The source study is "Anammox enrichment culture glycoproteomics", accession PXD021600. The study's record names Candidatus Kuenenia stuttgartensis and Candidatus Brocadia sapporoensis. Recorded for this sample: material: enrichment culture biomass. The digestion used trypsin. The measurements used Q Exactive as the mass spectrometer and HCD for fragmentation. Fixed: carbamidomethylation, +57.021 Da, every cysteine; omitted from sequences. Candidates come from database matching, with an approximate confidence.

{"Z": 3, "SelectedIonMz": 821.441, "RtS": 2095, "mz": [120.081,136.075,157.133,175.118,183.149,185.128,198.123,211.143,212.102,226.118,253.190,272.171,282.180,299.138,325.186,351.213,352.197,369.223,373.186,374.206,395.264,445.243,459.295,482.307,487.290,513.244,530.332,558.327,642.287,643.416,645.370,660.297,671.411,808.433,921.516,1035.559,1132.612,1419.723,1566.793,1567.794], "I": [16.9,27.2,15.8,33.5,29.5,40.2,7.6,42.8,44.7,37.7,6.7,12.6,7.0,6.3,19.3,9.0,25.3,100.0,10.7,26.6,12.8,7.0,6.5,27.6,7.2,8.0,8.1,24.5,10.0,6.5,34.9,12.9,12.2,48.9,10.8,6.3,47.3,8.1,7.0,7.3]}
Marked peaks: 175.118: y1 | 272.171: y2 | 369.223: y3 | 482.307: y4 | 645.370: y5 | 808.433: y6 | 921.516: y7 | 1035.559: y8 | 1132.612: y9 | 1419.723: y12 | 1566.793: y13 | 185.128: b2 | 395.264: b4 | 671.411: b6 | 351.213: y3-H2O | 352.197: y3-NH3 | 157.133: a2 | 643.416: a6 | 183.149: int LP-CO | 198.123: int PQ-CO | 211.143: int LP | 212.102: int PN | 226.118: int PQ | 282.180: int ALP | 325.186: int PNI | 373.186: int PQF | 374.206: int PLY | 487.290: int LPLY | 660.297: int PQFGTE | 120.081: imm F | 136.075: imm Y | 1567.794: y13 isotope
Call: IALPLYPQFGTEPNIYYIPPR (almost certain)
Chemical formula: C120H176N26O30
Monoisotopic mass: 2461.3046 Da
Cleavages seen: 14 of 20
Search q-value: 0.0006
Taxon: Kuenenia stuttgartiensis
Order not shown by the fragments: I1-A2, L3-P4, L5-Y6, P7-Q8, G10-E12